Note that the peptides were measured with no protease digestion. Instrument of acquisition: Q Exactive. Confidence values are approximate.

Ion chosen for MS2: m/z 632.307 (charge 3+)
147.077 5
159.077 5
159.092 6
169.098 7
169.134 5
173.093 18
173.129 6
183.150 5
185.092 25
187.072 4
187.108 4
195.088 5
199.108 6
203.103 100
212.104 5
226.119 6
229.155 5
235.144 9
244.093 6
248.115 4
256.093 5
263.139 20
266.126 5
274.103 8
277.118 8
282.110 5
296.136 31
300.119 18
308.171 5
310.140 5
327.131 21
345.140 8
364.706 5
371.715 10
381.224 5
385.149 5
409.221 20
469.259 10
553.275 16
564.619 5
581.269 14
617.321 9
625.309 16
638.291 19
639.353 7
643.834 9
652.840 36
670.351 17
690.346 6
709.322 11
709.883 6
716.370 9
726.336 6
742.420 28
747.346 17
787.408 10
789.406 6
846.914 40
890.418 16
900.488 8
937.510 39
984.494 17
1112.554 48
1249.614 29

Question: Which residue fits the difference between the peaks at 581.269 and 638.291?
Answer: The difference is 57.022, which corresponds to glycine (G), residue mass 57.021.

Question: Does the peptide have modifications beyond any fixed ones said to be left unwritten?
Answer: Yes, report carbamidomethylation on C16.

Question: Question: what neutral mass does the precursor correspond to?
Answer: 1893.899 Da; that is (m/z − 1.00728) times 3.

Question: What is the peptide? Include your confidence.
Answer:
#1 ADSAVHGAPRALSALC[+57.0215]DPS - 0.99

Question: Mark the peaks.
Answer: {"203.103": "y2", "187.072": "b2", "274.103": "b3", "345.140": "b4", "581.269": "b6", "638.291": "b7", "709.322": "b8", "617.321": "b13^2+", "652.840": "b14^2+", "846.914": "b17^2+", "185.092": "y2-18", "300.119": "y3-18", "256.093": "b3-18", "327.131": "b4-18", "643.834": "b14-18^2+", "159.077": "a2", "553.275": "a6", "226.119": "int. GAP", "266.126": "int. HGA", "308.171": "int. AVH"}

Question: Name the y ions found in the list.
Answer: y2.